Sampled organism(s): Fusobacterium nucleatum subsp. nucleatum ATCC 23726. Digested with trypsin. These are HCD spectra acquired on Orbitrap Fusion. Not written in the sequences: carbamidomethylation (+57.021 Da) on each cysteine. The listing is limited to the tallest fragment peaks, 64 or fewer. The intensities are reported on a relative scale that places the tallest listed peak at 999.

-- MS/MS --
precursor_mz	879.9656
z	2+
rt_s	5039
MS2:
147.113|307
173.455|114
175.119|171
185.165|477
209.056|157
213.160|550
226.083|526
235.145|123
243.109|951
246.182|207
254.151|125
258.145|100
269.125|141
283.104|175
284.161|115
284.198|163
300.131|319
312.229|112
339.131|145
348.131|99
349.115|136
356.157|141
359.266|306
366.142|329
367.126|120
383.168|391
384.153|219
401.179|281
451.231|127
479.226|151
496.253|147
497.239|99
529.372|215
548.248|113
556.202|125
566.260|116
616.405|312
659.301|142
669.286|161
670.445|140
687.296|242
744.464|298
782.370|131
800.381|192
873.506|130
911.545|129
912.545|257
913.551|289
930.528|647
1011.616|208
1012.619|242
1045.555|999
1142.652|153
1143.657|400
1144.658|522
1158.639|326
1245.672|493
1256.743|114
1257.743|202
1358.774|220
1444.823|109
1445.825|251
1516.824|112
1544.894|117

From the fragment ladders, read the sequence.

In neutral form, the 2+ precursor at m/z 879.9656 has a mass of 1757.917 Da.

y ions, from the C-terminus, starting at water plus a proton (19.018):
y1 147.113: +128.095 = K
y2 246.182: +99.069 = V
y3 359.266: +113.084 = L/I
y5 529.372: +170.106 = maybe A + V, or G + L/I; order not shown
y6 616.405: +87.033 = S
y(n) 744.464: +128.059 = maybe Q, or A + G; order not shown
y(n) 873.506: +129.042 = E
y(n) 930.528: +57.022 = G
y(n) 1045.555: +115.027 = a gap consistent with D
y(n) 1158.639: +113.084 = L/I
y(n) 1245.672: +87.033 = S
y(n) 1516.824: +271.152 = unidentified residues
From the last y ion up to MH+: 242.10 = maybe N + Q; order not shown

b series | from N-terminus | start H+ (1.007):
b2 243.109: +242.102 = maybe N + Q; order not shown
b3 300.131: +57.022 = G
b4 401.179: +101.048 = T

Across the two ladders, b 401.179 to the complement of y 1245.672: 113.08 = L/I

The steps fix (242.102 Da)GTLSL(115.027 Da)GE(128.059 Da)S(170.106 Da)LVK, where a mass stands for residues that they leave open. L stands for leucine or isoleucine, which have the same mass.

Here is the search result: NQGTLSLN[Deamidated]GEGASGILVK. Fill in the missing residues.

The gap of 242.102 is NQ, calculated 242.102.
The gap of 115.027 is N[Deamidated], calculated 115.027.
The gap of 128.059 is GA, calculated 128.059.
The gap of 170.106 is GI, calculated 170.106.
Whole peptide: calculated 1757.916 Da, measured 1757.917.

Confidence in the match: very strong
Explained peaks:
y1+ 147.113
internal LV-CO 185.165
internal LV 213.160
b2-NH3+ 226.083
b2+ 243.109
y2+ 246.182
internal SGI 258.145
b3-NH3+ 283.104
internal GIL 284.198
b3+ 300.131
y3+ 359.266
b4-H2O+ 383.168
b4-NH3+ 384.153
b4+ 401.179
b5-H2O+ 496.253
b5-NH3+ 497.239
y5+ 529.372
y6+ 616.405
y8+ 744.464
y9+ 873.506
y10+ 930.528
y11+ 1045.555
y12+ 1158.639
y13+ 1245.672
y16+ 1516.824